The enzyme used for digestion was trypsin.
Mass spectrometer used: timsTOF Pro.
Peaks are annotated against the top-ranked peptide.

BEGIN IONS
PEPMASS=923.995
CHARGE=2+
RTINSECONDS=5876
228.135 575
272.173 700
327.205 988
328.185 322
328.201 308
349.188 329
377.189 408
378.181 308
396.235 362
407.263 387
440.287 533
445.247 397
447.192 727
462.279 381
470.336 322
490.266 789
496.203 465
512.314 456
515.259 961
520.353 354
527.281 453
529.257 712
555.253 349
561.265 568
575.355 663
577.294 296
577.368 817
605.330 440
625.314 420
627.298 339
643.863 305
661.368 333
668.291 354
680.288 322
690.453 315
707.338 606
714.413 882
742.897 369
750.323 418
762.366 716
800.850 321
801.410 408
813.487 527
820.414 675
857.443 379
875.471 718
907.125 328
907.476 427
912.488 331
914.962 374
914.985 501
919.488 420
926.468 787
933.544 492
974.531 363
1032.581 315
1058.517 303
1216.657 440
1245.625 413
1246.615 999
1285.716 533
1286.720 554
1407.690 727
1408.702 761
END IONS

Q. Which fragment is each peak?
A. b2 = 228.135; b3 = 327.205; y3 = 407.263; b4 = 440.287; y4 = 520.353; y5 = 577.368; y6 = 690.453; y14-H2O^2 = 801.410; parent-H2O^2 = 914.985; y8 = 933.544; y12 = 1407.690; y12+i = 1408.702

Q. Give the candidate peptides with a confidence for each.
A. LNVISEEENELGLFLK, probability 99%
Apparently also in the isolation window: VGGYILGEFGNLIAGDPR (2+, m/z 924.49): y2 = 272.173; b5 = 490.266; y5 = 515.259; y9 = 912.488; y12 = 1245.625